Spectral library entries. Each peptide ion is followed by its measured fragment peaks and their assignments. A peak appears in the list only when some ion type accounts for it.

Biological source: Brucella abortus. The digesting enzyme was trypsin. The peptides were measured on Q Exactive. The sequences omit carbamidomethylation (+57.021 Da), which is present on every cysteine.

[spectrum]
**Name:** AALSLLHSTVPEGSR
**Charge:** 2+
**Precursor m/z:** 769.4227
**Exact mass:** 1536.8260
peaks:
143.081 (40) = b_2
175.120 (48) = y_1
256.167 (117) = b_3
319.172 (130) = y_3
325.189 (338) = b_4-18
343.199 (148) = b_4
428.289 (47) = a_5
438.273 (254) = b_5-18
456.282 (183) = b_5
476.237 (36) = y_9-18^2
485.241 (227) = y_9^2
528.241 (35) = y_5-17
545.268 (341) = y_5
551.358 (45) = b_6-18
641.841 (100) = y_12^2
644.337 (126) = y_6
678.426 (37) = a_7
706.422 (126) = b_7
745.383 (216) = y_7
760.412 (178) = prec-18^2
793.458 (41) = b_8
832.416 (755) = y_8
969.477 (999) = y_9
975.569 (44) = b_10-18
993.565 (62) = b_10
1082.563 (452) = y_10
1195.654 (48) = y_11
1282.672 (145) = y_12
Certainty: high, 99%

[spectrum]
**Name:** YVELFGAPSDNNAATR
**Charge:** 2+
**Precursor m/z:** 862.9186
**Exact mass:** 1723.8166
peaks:
120.082 (36) = immonium F
136.076 (135) = immonium Y
175.119 (40) = y_1
215.140 (19) = int. EL-28
229.119 (37) = int. VE
233.165 (15) = int. LF-28
235.145 (251) = a_2
243.134 (38) = int. EL
261.160 (34) = int. LF
263.139 (219) = b_2
276.135 (11) = int. FGA
342.204 (34) = int. VEL
347.203 (10) = y_3
372.192 (18) = int. ELF-18
390.201 (31) = int. ELF
392.182 (243) = b_3
473.225 (61) = y_9^2
477.274 (14) = a_4
505.268 (64) = b_4
646.329 (132) = y_6
761.363 (13) = y_7
848.385 (51) = y_8
927.438 (14) = y_9-18
928.410 (31) = y_9-17
945.441 (999) = y_9
1016.480 (146) = y_10
1056.485 (16) = y_11-17
1073.499 (645) = y_11
1220.569 (372) = y_12
1333.657 (73) = y_13
1462.703 (76) = y_14
Certainty: high, 99%

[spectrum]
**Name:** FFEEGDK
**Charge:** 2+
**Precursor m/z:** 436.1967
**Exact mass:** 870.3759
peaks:
120.081 (999) = immonium F
129.103 (109) = y_1-18
130.086 (61) = y_1-17
147.113 (104) = y_1
245.114 (16) = y_2-17
262.140 (29) = y_2
267.149 (228) = a_2
277.119 (19) = int. FE
319.161 (138) = y_3
430.195 (28) = y_4-18
448.205 (102) = y_4
559.236 (105) = y_5-18
577.248 (230) = y_5
724.315 (227) = y_6
Certainty: high, 99%

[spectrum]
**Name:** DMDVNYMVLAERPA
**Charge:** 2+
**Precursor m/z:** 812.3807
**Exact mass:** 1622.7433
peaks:
136.076 (27) = immonium Y
187.108 (305) = y_2
214.119 (37) = int. VN
215.103 (32) = int. DV
219.080 (490) = a_2
229.065 (29) = b_2-18
247.075 (410) = b_2
250.120 (61) = int. NY-28
267.115 (21) = int. YM-28
278.114 (68) = int. NY
295.109 (26) = int. YM
329.147 (115) = int. DVN
343.210 (184) = y_3
357.191 (81) = int. AER
362.102 (944) = b_3
377.184 (40) = int. VNY
409.157 (39) = int. NYM
433.178 (75) = a_4
461.171 (89) = b_4
470.273 (79) = int. LAER
472.252 (206) = y_4
492.209 (42) = int. DVNY
508.224 (28) = int. VNYM
543.290 (505) = y_5
558.187 (73) = b_5-17
575.215 (33) = b_5
656.374 (679) = y_6
721.247 (36) = b_6-17
738.279 (144) = b_6
755.444 (629) = y_7
852.285 (25) = b_7-17
869.315 (29) = b_7
886.490 (884) = y_8
1049.535 (547) = y_9
1146.554 (78) = y_10-17
1163.591 (999) = y_10
1262.654 (114) = y_11
1377.678 (142) = y_12
Certainty: high, 99%

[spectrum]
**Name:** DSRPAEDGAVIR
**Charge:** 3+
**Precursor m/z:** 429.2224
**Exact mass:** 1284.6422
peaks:
141.103 (52) = int. PA-28
158.092 (51) = y_1-17
169.097 (98) = int. PA
173.056 (102) = int. DG
194.139 (54) = y_3^2
228.135 (28) = int. GAV
271.177 (161) = y_2-17
288.203 (704) = y_2
298.139 (48) = int. PAE
370.247 (34) = y_3-17
387.272 (999) = y_3
412.228 (108) = int. SRPA
413.170 (35) = int. PAED
458.310 (318) = y_4
499.262 (184) = a_5
509.253 (40) = b_5-18
515.332 (646) = y_5
527.260 (466) = b_5
533.288 (32) = y_10-18^2
542.290 (106) = y_10^2
612.347 (30) = y_6-18
628.304 (103) = a_6
630.358 (350) = y_6
656.300 (297) = b_6
741.396 (39) = y_7-18
759.396 (42) = y_7
771.326 (148) = b_7
828.355 (193) = b_8
871.396 (52) = a_9
881.377 (48) = b_9-18
899.380 (125) = b_9
Certainty: high, 99%